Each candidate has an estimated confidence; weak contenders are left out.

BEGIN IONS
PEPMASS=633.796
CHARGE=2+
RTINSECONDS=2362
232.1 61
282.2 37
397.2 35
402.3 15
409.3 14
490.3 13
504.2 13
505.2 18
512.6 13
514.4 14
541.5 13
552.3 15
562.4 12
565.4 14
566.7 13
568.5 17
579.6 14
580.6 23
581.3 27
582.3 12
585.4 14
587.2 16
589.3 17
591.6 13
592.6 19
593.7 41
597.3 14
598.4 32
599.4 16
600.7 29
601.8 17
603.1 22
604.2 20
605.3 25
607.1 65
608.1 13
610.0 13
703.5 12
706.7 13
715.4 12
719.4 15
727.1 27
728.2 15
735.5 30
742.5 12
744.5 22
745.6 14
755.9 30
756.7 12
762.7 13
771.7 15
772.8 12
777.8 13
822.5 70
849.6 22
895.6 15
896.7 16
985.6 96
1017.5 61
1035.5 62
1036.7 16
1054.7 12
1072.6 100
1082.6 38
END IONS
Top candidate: H(cam)SYSLGFADGR - low, 50%; or (cam)-HSYSLGFADGR - very low, 35%
Peak identities (first sequence):
- y2 +GR, 232.1
- y5 +FAD, 565.4
- y7 +LG, 735.5
- y8 +S, 822.5
- y9 +Y, 985.6
- y10 +S, 1072.6
- b2 +H(cam)S, 282.2
- b7, 849.6
- b9 +AD, 1035.5
- b4-H2O, 514.4
- b9-H2O, 1017.5
- a4, 504.2
- b9 isotope, 1036.7

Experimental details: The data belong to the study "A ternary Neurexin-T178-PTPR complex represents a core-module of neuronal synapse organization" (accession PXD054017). Organisms in this study: Mus musculus and Rattus norvegicus. The sample: material: brain membrane fraction; treatment: affinity purification with anti-RTN4R; method: Orbitrap Elite, CID top10. Proteins were cut into peptides with trypsin. Fragments were measured at unit resolution, so match them within 0.5 m/z.